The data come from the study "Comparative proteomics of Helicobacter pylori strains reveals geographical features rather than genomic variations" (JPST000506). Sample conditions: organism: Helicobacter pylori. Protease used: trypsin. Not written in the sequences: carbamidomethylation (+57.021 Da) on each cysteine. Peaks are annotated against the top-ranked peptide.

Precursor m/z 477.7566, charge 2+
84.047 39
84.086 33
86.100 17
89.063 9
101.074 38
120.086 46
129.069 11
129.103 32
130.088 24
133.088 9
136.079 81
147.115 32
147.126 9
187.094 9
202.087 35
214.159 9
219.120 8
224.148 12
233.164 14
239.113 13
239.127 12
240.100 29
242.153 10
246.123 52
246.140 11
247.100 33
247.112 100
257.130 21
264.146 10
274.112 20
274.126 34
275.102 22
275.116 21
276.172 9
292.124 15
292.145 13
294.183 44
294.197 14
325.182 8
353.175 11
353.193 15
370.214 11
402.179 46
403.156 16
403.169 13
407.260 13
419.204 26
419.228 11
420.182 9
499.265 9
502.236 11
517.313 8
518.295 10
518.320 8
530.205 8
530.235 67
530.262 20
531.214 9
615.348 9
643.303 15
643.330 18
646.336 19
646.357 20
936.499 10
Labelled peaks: y1+ +K (147.12); y2+ +F (294.18); y3+ +L (407.26); b2+ +QY (292.12); b3+ +Q (420.18); y1-NH3+ (130.09); y4-NH3+ (518.30); y5-NH3+ (646.36); b2-H2O+ (274.11); b2-NH3+ (275.10); b3-H2O+ (402.18); b3-NH3+ (403.16); b4-H2O+ (530.24); b4-NH3+ (531.21); b5-H2O+ (643.33)
Possible peptides:
- QYQQLFK (confidence 0.95)
Calculated monoisotopic mass: 953.4971 Da | Share of listed intensity explained: 27% | Backbone bonds with an ion: 5 of 6 | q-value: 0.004 | Taxon: Helicobacter pylori | Measured neutral mass: 953.499 Da